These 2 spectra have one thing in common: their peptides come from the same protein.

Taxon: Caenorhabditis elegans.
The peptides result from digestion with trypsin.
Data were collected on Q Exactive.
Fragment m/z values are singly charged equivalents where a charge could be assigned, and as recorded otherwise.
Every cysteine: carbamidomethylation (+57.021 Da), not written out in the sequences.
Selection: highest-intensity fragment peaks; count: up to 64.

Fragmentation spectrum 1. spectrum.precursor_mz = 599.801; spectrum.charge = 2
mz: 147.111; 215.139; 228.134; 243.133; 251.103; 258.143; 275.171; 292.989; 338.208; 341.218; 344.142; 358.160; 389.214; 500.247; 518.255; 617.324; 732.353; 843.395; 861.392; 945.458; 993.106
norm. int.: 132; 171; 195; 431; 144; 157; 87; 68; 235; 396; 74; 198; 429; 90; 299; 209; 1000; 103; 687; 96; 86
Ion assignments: 147.111: y1 +K, 275.171: y2 +Q, 389.214: y3 +N, 518.255: y4 +E, 617.324: y5 +V, 732.353: y6 +D, 861.392: y7 +E, 338.208: b3 +[Gln->pyro-Glu]-QLL, 258.143: y2-17, 500.247: y4-18, 215.139: internal LE-28, 243.133: internal LE, 344.142: internal EDV, 358.160: internal LED
Suggested sequence: [Gln->pyro-Glu]-QLLEDVENQK
Probability: 0.99

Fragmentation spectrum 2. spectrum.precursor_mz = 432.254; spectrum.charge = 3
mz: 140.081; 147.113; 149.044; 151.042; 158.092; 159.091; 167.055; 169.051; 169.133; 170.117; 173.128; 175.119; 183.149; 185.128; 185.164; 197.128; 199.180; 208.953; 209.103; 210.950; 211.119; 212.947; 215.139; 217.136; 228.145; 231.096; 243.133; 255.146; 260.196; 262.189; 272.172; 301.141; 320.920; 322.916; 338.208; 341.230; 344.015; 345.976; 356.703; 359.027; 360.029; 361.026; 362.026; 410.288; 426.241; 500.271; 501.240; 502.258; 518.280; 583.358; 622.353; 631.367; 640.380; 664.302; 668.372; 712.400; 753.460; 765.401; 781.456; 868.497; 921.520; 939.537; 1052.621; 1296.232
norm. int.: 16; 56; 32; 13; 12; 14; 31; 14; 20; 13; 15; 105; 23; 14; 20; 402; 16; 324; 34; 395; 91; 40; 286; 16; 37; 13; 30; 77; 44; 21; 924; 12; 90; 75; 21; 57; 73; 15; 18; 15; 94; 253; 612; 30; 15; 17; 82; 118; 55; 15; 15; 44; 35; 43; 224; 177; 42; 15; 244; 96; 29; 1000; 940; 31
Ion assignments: 175.119: y1 +R, 272.172: y2 +P, 502.258: y4 +TE, 712.400: y6 +PI, 356.703: y6(2+), 868.497: y7 +R, 939.537: y8 +A, 1052.621: y9 +I, 243.133: b2 +EI, 583.358: b5 +IAR, 158.092: y1-17, 255.146: y2-17, 426.241: y7-17(2+), 921.520: y8-18, 338.208: b3-18, 215.139: a2, 185.128: internal IA, 228.145: internal AR, 231.096: internal TE, 341.230: internal IAR
Suggested sequence: EIIARPITEPR
Probability: 0.99

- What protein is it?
  Nuclear anchorage protein 1 (anc-1, Q9N4M4).